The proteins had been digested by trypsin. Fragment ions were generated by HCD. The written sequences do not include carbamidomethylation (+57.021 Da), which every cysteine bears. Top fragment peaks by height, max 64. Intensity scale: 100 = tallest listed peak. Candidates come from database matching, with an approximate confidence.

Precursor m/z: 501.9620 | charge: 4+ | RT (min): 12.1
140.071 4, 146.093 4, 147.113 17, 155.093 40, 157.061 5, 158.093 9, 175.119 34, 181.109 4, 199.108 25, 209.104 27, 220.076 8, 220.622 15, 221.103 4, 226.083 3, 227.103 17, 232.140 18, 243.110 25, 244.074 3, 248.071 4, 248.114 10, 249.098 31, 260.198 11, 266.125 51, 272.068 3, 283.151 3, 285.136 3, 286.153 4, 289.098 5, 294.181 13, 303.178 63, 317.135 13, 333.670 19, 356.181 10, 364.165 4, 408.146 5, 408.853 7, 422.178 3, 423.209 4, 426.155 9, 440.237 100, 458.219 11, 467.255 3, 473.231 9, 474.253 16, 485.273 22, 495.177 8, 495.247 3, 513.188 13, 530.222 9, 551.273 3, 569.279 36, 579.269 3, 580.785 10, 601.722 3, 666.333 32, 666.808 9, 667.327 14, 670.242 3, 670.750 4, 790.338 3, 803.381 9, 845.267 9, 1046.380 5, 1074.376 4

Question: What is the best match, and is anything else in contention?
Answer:
1. HQCSCGDNSRHPEHAGR	0.99

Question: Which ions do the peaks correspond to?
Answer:
175.119  y1
232.140  y2
303.178  y3
440.237  y4
220.622  y4^2
569.279  y5
666.333  y6
333.670  y6^2
803.381  y7
580.785  y10^2
666.808  y12^2
790.338  y14^2
266.125  b2
426.155  b3
513.188  b4
845.267  b7
601.722  b10^2
158.093  y1-NH3
286.153  y3-NH3
423.209  y4-NH3
551.273  y5-H2O
248.114  b2-H2O
249.098  b2-NH3
408.146  b3-H2O
495.177  b4-H2O
181.109  int HA-CO
199.108  int PE-CO
209.104  int HA
220.076  int CS-CO
227.103  int PE
248.071  int CS
289.098  int QC

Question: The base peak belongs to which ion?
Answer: m/z 440.237 corresponds to y4, i.e. the last 4 residues (HAGR), charge 1+.

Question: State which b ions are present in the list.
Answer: b2, b3, b4, b7 and b10.

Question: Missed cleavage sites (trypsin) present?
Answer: The chain stayed uncut after R10, which makes 1.

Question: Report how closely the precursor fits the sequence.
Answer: By calculation the m/z is 501.9620, which means an error of +0.1 ppm.